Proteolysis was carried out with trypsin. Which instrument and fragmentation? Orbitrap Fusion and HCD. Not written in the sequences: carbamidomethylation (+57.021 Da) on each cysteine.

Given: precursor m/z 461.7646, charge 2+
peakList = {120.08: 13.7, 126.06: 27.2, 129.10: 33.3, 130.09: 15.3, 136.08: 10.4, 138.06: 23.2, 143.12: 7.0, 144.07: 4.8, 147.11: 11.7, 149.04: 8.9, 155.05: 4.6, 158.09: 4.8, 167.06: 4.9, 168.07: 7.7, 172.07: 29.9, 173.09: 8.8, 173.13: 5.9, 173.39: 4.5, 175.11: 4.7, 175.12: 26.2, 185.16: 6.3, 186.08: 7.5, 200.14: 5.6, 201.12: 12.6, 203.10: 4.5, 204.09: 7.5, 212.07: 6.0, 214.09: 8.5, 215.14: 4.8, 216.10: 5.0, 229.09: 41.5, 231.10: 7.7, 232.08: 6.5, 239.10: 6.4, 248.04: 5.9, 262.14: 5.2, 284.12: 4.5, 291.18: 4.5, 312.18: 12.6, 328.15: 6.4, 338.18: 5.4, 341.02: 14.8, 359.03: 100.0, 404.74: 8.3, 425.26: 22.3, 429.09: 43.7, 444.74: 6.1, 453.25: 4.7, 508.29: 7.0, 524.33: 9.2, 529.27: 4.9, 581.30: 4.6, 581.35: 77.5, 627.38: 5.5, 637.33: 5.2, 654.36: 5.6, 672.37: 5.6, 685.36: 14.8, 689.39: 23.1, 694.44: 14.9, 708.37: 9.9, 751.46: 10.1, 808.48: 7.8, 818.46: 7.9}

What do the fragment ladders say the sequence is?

Precursor m/z 461.7646 at 2+ works out to 921.515 Da neutral mass.

With water plus a proton (19.018) as the starting point, the y ladder from the C-terminus reads:
y1 175.12: +156.10 = R
y2 312.18: +137.06 = H
y3 425.26: +113.08 = L/I
y4 524.33: +99.07 = V
y5 581.35: +57.02 = G
y6 694.44: +113.09 = L/I
y7 751.46: +57.02 = G
y8 808.48: +57.02 = G
Delta (MH+ - last y): 114.04 = N

The b series goes from the N-terminus, and its starting value is a proton (1.007):
b2 172.07: +171.06 = a gap, perhaps G + N
b3 229.09: +57.02 = G

Record: peptide NGGIGVLHR, matched; mass 921.514 Da, calculated. Telling L from I takes more than these masses.

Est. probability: 99%
Peak assignments: 175.12 [y1]; 312.18 [y2]; 425.26 [y3]; 524.33 [y4]; 581.35 [y5]; 291.18 [y5 2+]; 694.44 [y6]; 751.46 [y7]; 808.48 [y8]; 404.74 [y8 2+]; 172.07 [b2]; 229.09 [b3]; 158.09 [y1-NH3]; 155.05 [b2-NH3]; 212.07 [b3-NH3]; 453.25 [p-NH3 2+]